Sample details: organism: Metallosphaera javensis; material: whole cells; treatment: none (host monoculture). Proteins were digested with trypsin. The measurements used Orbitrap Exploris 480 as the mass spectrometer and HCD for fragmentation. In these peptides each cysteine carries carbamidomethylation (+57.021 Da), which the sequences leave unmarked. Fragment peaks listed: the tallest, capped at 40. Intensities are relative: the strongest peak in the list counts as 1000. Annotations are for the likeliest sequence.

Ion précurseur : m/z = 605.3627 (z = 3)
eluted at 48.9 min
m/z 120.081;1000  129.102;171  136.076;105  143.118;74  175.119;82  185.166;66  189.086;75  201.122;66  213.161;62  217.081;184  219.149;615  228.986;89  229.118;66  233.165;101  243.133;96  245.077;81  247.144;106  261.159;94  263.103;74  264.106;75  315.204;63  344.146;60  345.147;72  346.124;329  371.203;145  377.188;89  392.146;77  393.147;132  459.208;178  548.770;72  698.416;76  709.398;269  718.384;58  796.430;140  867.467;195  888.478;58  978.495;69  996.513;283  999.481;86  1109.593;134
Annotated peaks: b7 698.42, y1-H2O 129.10
Peptide candidates:
#1 KGTIAQVLVVGSAGVVTSK: low